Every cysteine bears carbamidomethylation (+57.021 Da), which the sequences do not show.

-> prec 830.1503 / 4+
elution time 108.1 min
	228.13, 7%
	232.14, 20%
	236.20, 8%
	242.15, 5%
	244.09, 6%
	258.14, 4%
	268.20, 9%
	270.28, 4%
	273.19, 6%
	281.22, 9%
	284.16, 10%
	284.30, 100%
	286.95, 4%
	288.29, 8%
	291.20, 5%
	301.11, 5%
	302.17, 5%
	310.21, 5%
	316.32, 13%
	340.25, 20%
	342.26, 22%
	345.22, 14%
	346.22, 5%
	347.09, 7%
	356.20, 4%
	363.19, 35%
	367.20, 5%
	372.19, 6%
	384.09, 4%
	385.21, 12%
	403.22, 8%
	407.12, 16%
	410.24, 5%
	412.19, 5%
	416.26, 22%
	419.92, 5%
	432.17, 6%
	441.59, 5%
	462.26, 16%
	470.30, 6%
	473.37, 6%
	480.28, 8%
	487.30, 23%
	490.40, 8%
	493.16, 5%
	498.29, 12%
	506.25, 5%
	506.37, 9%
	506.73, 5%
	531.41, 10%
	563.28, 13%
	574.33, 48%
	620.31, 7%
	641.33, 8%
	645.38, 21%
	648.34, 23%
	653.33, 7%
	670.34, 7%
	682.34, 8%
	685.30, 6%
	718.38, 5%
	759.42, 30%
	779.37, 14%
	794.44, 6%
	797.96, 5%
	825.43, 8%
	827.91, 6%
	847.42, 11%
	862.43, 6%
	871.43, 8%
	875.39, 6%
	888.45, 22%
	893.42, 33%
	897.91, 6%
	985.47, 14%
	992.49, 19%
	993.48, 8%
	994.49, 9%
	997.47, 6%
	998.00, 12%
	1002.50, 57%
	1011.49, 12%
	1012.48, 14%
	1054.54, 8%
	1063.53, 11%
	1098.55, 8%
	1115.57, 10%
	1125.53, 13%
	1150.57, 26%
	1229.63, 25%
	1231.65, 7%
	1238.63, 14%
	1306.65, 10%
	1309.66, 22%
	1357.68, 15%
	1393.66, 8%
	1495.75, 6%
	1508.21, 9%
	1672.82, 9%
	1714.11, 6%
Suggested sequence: LIHSGGPYGENLAWGSGDLSGVSAVNMWVSEK
Assignment confidence: 99%
Not ruled out: -
PTMs: none
Assigned peaks:
363.19,y(3)+
893.42,y(7)+
1150.57,y(10)+
648.34,y(5)+
1309.66,b(13)+
992.49,y(8)+
462.26,y(4)+
1238.63,b(12)+
779.37,y(6)+
1125.53,b(11)+
563.28,b(11)++
1011.49,b(10)+
1063.53,y(9)+
1306.65,y(12)+
994.49,b(10)-H2O+ M+1
993.48,b(10)-H2O+
825.43,b(8)+
1393.66,y(13)+
1495.75,b(14)+
997.47,b(20)-H2O++
372.19,internal SAVN
432.17,internal NMW
897.91,b(18)-NH3++
301.11,internal GEN
506.25,b(10)++
346.22,b(3)-H2O+
258.14,y(2)-H2O+

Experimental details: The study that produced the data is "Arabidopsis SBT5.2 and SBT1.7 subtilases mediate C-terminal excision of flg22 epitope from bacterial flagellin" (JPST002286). Recorded for this sample: organism: Arabidopsis thaliana; strain: Columbia; material: submerged culture medium; genotype: wild type; medium: B5 liquid medium with 1% sucrose; extract: Lys-C/trypsin digest. Enzymatic digestion was performed using trypsin. Instrument: Q Exactive; fragmentation: HCD.